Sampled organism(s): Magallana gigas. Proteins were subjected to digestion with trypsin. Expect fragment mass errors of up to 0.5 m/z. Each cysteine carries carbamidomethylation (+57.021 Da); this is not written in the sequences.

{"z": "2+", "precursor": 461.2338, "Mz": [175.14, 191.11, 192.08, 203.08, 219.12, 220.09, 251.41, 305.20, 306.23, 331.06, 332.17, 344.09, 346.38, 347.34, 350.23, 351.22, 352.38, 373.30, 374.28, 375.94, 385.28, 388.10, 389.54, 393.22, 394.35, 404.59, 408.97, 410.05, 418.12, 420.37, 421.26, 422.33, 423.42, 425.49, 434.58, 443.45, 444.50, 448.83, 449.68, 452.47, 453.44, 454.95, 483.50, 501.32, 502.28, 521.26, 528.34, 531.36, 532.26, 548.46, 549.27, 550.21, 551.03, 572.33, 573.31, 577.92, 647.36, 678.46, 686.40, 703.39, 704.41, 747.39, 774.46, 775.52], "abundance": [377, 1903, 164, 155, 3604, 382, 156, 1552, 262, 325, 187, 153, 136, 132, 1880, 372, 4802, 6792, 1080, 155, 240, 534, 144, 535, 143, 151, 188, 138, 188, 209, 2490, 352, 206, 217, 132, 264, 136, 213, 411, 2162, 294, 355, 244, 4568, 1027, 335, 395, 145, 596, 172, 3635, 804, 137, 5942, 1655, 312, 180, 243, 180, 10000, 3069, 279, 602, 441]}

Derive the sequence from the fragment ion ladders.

The neutral mass calculated from the precursor m/z 461.2338 and charge 2+ is 920.453 Da.

y series, C-terminal residue first, counted from water plus a proton (19.018):
y1 175.14: +156.12 = R
y3 373.30: +198.16 = a gap consistent with P + T, or V + V
y4 501.32: +128.02 = K/Q
y5 572.33: +71.01 = A
y6 703.39: +131.06 = M
y7 774.46: +71.07 = A
What is left from the last y ion to MH+: 147.00 = F

b series from the N-terminal end, starting value H+ (1.007):
b2 219.12: +218.11 = a gap consistent with A + F, or A + M(+15.99), or M + S
b3 350.23: +131.11 = M
b4 421.26: +71.03 = A
b5 549.27: +128.01 = K/Q
b7 747.39: +198.12 = a gap consistent with P + T, or V + V
Going from the last b ion to the whole peptide (MH+ minus water): 156.06 = R

From these steps alone: FAMA(K/Q)(198.12 Da)R.

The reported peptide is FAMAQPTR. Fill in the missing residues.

The gap of 198.12 is PT, calculated 198.100.
Peptide mass: 920.454 Da (calculated).

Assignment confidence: almost certain, 99%
Interpreted peaks: 175.14 (y1), 191.11 (a2), 219.12 (b2), 350.23 (b3), 351.22 (b3 isotope), 352.38 (y6++), 373.30 (y3), 374.28 (y3 isotope), 393.22 (a4), 421.26 (b4), 422.33 (b4 isotope), 452.47 (precursor-H2O++), 501.32 (y4), 502.28 (y4 isotope), 521.26 (a5), 532.26 (b5-NH3), 549.27 (b5), 550.21 (b5 isotope), 572.33 (y5), 573.31 (y5 isotope), 703.39 (y6), 704.41 (y6 isotope), 747.39 (b7), 774.46 (y7)